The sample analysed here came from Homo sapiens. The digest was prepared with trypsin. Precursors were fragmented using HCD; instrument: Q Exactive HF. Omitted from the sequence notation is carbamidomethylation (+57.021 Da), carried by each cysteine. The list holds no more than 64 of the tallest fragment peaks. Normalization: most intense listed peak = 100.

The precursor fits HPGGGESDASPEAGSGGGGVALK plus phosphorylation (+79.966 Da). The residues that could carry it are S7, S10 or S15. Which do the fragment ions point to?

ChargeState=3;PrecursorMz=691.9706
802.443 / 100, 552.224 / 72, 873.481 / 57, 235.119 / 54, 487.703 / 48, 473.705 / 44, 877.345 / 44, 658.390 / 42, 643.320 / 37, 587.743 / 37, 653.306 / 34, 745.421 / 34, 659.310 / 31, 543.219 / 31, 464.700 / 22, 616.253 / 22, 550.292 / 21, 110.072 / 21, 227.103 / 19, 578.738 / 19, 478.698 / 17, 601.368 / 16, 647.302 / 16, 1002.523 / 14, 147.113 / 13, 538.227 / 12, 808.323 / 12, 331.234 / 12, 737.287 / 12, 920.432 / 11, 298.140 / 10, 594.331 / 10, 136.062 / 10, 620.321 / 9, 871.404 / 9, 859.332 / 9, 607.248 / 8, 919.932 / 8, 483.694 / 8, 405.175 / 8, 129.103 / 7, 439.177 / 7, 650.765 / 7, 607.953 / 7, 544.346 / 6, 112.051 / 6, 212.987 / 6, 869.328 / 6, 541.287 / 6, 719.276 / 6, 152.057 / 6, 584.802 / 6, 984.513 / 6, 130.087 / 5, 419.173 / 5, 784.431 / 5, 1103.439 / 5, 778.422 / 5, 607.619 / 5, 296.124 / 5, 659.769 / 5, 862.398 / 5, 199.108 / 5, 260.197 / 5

Modification at S10 explains b8 at 737.287 and b9 at 808.323; modification at S7 does not. For y9 at 745.421, y10 at 802.443 and y11 at 873.481, S10 gives a match and placement on S15 gives none. The modification resides on S10; written in full, HPGGGESDAS[Phospho]PEAGSGGGGVALK.

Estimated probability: 99%
Assignments:
ion	m/z
H immonium	110.072
y1-H2O	129.103
y1-NH3	130.087
y1	147.113
int. PE-CO	199.108
int. PE	227.103
b2	235.119
y2	260.197
int. PEA	298.140
y3	331.234
b10-H3PO4++	439.177
b11-H3PO4++	487.703
y13-H2O++	541.287
y6	544.346
y13++	550.292
b12-H3PO4++	552.224
y14-H3PO4++	584.802
b13-H3PO4++	587.743
y7	601.368
b14-H3PO4++	616.253
y15-H3PO4++	620.321
y8	658.390
prec-H3PO4+++	659.310
b15-H3PO4++	659.769
b8-H2O	719.276
b8	737.287
y9	745.421
y10-H2O	784.431
y10	802.443
b9	808.323
y21-H3PO4++	871.404
y11	873.481
b10-H3PO4	877.345
y22-H3PO4++	919.932
y22-H3PO4++ isotope	920.432
y12-H2O	984.513
y12	1002.523
b12-H3PO4	1103.439